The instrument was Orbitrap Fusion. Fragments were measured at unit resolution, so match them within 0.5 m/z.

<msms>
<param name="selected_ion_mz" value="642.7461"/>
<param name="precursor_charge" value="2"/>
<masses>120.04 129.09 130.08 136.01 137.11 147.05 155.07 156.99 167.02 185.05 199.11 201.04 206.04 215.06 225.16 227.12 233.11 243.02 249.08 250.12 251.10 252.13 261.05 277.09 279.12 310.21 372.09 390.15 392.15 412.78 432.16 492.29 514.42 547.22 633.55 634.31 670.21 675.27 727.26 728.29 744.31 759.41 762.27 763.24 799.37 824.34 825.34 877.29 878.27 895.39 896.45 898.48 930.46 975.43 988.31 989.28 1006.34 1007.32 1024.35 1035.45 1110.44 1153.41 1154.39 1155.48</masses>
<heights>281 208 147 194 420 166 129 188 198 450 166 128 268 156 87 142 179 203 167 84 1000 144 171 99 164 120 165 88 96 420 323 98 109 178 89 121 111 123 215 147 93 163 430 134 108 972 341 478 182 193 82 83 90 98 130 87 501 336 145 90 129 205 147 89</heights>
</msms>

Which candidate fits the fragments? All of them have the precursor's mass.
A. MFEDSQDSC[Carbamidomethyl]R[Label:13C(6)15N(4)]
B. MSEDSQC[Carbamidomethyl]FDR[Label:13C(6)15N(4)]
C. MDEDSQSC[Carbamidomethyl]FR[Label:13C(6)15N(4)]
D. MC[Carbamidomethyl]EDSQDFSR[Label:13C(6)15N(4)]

Selected: A, MFEDSQDSC[Carbamidomethyl]R[Label:13C(6)15N(4)]. Matching the b and y ions to the spectrum gives 9 for A, 2 for B, 3 for C and 2 for D.

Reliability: very high, 99%
Fragment annotation:
120.04,imm. F
167.02,y1-H2O
185.05,y1
251.10,a2
261.05,b2-H2O
279.12,b2
390.15,b3-H2O
432.16,y3
547.22,y4
675.27,y5
744.31,y6-H2O
762.27,y6
763.24,y6 isotope
877.29,y7
878.27,y7 isotope
988.31,y8-H2O
1006.34,y8
1007.32,y8 isotope
1153.41,y9
1154.39,y9 isotope